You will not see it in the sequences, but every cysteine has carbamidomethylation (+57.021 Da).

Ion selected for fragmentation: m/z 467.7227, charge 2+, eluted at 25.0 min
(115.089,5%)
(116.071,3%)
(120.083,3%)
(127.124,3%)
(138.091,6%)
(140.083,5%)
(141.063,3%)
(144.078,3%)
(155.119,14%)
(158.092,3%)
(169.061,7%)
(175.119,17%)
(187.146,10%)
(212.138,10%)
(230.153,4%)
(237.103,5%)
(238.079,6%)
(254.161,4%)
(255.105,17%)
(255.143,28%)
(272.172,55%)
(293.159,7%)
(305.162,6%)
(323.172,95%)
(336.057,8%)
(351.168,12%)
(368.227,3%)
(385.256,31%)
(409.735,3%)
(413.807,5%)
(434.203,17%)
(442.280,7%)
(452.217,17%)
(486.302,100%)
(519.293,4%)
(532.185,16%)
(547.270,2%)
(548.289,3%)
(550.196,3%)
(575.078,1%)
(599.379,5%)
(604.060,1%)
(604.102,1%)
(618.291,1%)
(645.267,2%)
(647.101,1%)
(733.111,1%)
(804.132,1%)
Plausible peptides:
  (pyro)-QGS(ph)ITLPR [strong]
Modified residues: cyclisation to pyroglutamate on the N-terminus and phosphorylation on S3
Molecular formula: C37H64N11O15P
Theoretical neutral mass: 933.4321 Da
Intensity explained: 56%
Bonds covered: 6 of 7
Precursor neutral mass: 933.431 Da
Marked peaks: 158.092 (y1-NH3), 169.061 (b2), 175.119 (y1), 238.079 (b3-H3PO4), 254.161 (y2-H2O), 255.143 (y2-NH3), 272.172 (y2), 336.057 (b3), 351.168 (b4-H3PO4), 368.227 (y3-NH3), 385.256 (y3), 452.217 (b5-H3PO4), 486.302 (y4), 532.185 (b5-H2O), 550.196 (b5), 599.379 (y5), 645.267 (b6-H2O)

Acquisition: Experimental condition: organism: Physcomitrella patens. Peptides were generated by digestion with trypsin. Mass spectrometer: TripleTOF 5600.